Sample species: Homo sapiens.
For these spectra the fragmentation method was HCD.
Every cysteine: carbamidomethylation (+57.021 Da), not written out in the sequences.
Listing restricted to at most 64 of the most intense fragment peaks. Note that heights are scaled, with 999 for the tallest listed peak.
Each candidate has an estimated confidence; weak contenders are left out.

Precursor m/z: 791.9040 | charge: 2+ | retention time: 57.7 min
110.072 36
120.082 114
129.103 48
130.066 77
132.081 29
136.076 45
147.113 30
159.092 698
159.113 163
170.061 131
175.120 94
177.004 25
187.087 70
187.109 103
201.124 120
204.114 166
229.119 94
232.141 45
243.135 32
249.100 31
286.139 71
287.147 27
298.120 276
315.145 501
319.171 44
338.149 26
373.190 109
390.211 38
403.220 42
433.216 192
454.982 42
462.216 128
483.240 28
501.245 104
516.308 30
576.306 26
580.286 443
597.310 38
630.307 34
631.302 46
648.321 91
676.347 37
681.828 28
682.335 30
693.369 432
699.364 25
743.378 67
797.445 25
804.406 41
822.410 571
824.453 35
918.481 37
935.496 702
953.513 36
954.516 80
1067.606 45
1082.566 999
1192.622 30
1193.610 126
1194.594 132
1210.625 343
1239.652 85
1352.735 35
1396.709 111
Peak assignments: immonium F (120.08); immonium W (159.09); a2 (159.11); y1 (175.12); b2 (187.11); y2 (232.14); internal LE (243.14); internal WQ (315.15); y3 (319.17); b3 (373.19); y4 (433.22); internal WQF (462.22); b4-H2O (483.24); b4 (501.25); y5 (580.29); b5-H2O (630.31); b5 (648.32); y6-NH3 (676.35); y6 (693.37); y7-H2O (804.41); y7 (822.41); y8 (935.50); y9 (1082.57); y10-H2O (1192.62); y10-NH3 (1193.61); y10 (1210.63); y11 (1396.71)
Top hit: SVWQFLELFNSGR - very high, 99%
Monoisotopic mass: 1581.7940 Da
Error: -0.3 ppm
Backbone bonds with an ion: 11 of 12
Protein match: Differentially expressed in FDCP 6 homolog (DEF6, Q9H4E7)
Species: Homo sapiens
Precursor neutral mass: 1581.793 Da
Order taken from the database: S1-V2